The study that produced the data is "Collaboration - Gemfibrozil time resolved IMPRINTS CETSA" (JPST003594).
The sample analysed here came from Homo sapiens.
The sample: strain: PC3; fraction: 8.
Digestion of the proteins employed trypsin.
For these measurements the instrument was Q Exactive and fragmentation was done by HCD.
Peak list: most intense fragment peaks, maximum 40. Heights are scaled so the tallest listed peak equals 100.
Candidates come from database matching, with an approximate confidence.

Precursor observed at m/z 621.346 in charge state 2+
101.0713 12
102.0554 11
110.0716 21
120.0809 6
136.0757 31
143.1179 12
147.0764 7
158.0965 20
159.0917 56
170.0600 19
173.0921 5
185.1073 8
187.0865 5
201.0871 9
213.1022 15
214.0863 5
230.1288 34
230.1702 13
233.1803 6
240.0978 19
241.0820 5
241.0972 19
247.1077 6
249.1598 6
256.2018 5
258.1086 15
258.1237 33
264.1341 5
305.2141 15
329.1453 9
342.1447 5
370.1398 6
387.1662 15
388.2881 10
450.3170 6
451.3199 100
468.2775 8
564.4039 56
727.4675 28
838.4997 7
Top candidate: WAEQYLK(tmtpro) 98%
Mods: a TMTpro tag on K7 | Elemental formula: C53[13C]7H89N11[15N]2O15 | Intensity explained: 68% | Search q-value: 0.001 | Source protein: Endoplasmic reticulum resident protein 29 (ERP29, P30040) | Species: Homo sapiens | Order not shown by the fragments: W1-A2
Ion assignments:
mz,ion
451.3199,y1
564.4039,y2
159.0917,immonium W
230.1288,a2
258.1237,b2
136.0757,immonium Y
727.4675,y3
240.0978,internal EQ-H2O
387.1662,b3
305.2141,cleaved tag
258.1086,internal EQ
101.0713,immonium Q
102.0554,immonium E
329.1453,internal AEQ
201.0871,internal AE
838.4997,y4-NH3
173.0921,internal AE-CO